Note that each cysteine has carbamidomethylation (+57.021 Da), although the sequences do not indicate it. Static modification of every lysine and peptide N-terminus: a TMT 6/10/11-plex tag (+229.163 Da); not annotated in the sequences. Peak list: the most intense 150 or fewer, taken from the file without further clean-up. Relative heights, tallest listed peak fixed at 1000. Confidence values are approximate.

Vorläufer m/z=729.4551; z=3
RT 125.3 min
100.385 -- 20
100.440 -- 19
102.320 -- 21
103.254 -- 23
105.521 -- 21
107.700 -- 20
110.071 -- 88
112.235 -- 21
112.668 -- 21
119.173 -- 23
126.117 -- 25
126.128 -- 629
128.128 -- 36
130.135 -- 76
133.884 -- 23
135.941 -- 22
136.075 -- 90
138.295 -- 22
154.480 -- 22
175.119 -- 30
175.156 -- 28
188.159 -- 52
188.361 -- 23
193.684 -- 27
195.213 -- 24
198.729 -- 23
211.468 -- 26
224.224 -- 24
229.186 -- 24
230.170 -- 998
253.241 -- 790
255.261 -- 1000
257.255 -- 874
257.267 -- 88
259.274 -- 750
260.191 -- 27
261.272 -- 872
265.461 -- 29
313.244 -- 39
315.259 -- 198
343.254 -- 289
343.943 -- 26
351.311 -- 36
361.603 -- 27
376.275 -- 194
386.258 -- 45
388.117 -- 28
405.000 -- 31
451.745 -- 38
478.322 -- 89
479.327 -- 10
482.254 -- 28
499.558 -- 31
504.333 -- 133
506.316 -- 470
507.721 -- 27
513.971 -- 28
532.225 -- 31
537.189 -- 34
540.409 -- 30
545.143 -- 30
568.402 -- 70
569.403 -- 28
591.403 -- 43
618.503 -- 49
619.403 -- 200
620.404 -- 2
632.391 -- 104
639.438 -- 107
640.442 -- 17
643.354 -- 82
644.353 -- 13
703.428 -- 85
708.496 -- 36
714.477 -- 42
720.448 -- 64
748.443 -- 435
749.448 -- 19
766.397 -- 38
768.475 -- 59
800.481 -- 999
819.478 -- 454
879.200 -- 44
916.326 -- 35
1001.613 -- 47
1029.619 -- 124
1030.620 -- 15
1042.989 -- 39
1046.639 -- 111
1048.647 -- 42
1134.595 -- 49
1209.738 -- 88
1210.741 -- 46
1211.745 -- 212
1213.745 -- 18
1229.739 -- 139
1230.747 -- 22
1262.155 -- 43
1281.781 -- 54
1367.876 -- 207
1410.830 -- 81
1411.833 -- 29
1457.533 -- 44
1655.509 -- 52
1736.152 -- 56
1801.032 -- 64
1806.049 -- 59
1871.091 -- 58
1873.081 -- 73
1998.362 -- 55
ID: LYIEAPLKPAQQK [almost certain]
Elemental formula: C94[13C]12H175N20[15N]3O25
Explained intensity: 45%
Cleavages seen: 11 of 12
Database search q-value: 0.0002
Measured neutral mass: 2185.343 Da
Assignments: 800.481 = y5, 230.170 = intact tag, 126.128 = reporter ion, 506.316 = b2, 819.478 = b5, 748.443 = b4, 343.254 = b1, 1367.876 = y8, 619.403 = b3, 315.259 = a1, 376.275 = y1, 504.333 = y2, 1029.619 = b7, 639.438 = int. APLK, 632.391 = y3, 136.075 = immonium Y, 478.322 = a2, 703.428 = y4, 130.135 = reporter ion, 568.402 = int. PLK, 720.448 = a4, 591.403 = a3, 128.128 = reporter ion, 569.403 = int. PLK M+1, 126.117 = reporter ion, 749.448 = b4 M+1, 640.442 = int. APLK M+1, 1030.620 = b7 M+1, 479.327 = a2 M+1, 620.404 = b3 M+1

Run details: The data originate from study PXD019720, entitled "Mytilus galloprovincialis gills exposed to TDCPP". The sample was prepared from Mytilus galloprovincialis. The digesting enzyme was trypsin. The instrument in this experiment was LTQ Orbitrap Elite.